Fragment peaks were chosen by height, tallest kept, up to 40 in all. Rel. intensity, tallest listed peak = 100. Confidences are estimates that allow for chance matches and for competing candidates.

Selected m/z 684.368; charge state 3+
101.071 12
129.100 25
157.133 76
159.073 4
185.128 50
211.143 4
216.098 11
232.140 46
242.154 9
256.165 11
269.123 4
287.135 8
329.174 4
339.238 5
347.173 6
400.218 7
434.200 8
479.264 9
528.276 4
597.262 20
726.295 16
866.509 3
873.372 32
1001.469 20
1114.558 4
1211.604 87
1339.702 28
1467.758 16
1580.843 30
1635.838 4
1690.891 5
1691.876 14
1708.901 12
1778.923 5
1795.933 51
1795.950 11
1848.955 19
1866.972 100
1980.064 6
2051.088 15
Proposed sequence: ALASQLQKPIKFEYSN[+0.9840]GR
ID confidence: near certain
Modified residues: deamidation on N16; Chemical formula: C92H147N25O28; Matched intensity: 87%; Backbone bonds with an ion: 14 of 17; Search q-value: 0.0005; Order taken from the database: F12-E13, S15-N16, G17-R18
Fragment assignments: 101.071: Q immonium, 157.133: a2, 185.128: b2, 211.143: int PI, 216.098: int SQ, 232.140: y2, 256.165: b3, 269.123: int ASQ-H2O, 287.135: int ASQ, 339.238: int KPI, 400.218: int LASQ, 434.200: y4, 597.262: y5, 873.372: y7, 1001.469: y8, 1114.558: y9, 1211.604: y10, 1339.702: y11, 1467.758: y12, 1580.843: y13, 1690.891: y14-H2O, 1691.876: y14-NH3, 1708.901: y14, 1795.933: y15, 1848.955: y16-H2O, 1866.972: y16, 1980.064: y17, 2051.088: prec

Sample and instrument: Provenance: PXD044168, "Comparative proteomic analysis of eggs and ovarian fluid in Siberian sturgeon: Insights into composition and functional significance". Sample organism: Acipenser baerii. Proteins were digested with trypsin. Acquisition instrument: Orbitrap Exploris 480.